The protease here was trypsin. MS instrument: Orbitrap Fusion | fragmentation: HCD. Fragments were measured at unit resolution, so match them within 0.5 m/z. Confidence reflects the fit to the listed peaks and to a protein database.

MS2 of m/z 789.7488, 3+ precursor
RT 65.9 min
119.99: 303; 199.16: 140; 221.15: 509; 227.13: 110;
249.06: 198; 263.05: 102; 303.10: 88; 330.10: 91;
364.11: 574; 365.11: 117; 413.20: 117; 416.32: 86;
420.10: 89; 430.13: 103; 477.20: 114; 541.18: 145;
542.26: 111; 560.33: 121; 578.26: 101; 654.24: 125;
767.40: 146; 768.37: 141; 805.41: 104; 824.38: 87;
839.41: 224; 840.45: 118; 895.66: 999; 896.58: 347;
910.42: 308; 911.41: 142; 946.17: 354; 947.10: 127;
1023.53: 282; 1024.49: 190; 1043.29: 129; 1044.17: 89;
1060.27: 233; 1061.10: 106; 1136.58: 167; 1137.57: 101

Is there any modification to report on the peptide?
Negative.

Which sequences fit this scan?
TFDLTPEDAQLLLAANTHLGAR 99%

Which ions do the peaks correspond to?
mz,ion
303.10,y3
416.32,y4
654.24,y6
768.37,y7
839.41,y8
420.10,y8(2+)
910.42,y9
1023.53,y10
1136.58,y11
895.66,y17(2+)
946.17,y18(2+)
1060.27,y20(2+)
249.06,b2
364.11,b3
477.20,b4
578.26,b5
221.15,a2
119.99,imm F
365.11,b3 iso1
840.45,y8 iso1
911.41,y9 iso1
1024.49,y10 iso1
1137.57,y11 iso1

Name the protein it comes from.
Small ribosomal subunit protein uS2B (RPS0B, P46654), residues 6 to 27; number of other genes with the same peptide: 1.